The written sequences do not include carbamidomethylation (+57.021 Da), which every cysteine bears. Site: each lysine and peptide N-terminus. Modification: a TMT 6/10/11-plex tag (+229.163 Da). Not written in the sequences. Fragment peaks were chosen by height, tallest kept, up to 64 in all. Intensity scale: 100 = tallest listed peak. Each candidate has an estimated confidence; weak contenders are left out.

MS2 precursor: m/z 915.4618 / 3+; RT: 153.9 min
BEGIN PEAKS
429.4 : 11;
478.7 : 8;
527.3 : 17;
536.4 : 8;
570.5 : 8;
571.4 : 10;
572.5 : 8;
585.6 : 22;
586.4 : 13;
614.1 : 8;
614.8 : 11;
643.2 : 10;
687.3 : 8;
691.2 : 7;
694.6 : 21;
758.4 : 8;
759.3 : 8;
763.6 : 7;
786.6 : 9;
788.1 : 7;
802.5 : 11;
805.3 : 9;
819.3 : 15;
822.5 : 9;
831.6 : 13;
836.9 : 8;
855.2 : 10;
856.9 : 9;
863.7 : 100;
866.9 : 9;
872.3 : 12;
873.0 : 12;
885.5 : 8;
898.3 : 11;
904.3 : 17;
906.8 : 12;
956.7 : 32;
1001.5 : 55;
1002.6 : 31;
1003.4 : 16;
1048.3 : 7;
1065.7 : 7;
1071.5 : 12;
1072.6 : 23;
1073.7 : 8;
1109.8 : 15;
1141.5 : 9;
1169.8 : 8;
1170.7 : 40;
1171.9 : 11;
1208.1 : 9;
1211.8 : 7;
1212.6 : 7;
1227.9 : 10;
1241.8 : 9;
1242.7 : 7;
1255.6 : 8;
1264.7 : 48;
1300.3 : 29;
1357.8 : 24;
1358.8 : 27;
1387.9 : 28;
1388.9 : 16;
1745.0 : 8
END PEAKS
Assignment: QDGIDVVDVGCPSTAPVDYPVIAQ
Confidence in the match: 99%
Matched intensity: 49% | Source protein: Ribose 5-phosphate isomerase B (PAPYR_7787, A0ABQ8UER4) | Location: 26-49 | Measured neutral mass: 2743.364 Da | Termini: one end was not made by the enzyme
Fragment matches: y5 527.3, y9 1001.5, y10 1072.6, y13 1357.8, b5 758.4, b6++ 429.4, b7 956.7, b8 1071.5, b8++ 536.4, b9 1170.7, b11 1387.9, b11++ 694.6, b13++ 786.6, b14++ 836.9, b19++ 1109.8, b21++ 1208.1, b15-H2O++ 863.7, y9 isotope 1002.6, y10 isotope 1073.7, b9 isotope 1171.9, b11 isotope 1388.9

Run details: The sample originates from Paratrimastix pyriformis. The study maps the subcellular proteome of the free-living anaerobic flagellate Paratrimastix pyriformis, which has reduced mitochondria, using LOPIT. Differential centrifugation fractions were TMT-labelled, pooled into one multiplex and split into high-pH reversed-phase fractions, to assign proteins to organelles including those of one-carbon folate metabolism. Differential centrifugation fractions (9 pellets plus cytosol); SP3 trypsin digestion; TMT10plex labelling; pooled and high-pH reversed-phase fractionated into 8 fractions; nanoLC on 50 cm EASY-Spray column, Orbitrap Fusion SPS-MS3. Proteins were proteolysed with trypsin. Instrument and fragmentation method: Orbitrap Fusion, CID. Fragments were measured at unit resolution, so match them within 0.5 m/z.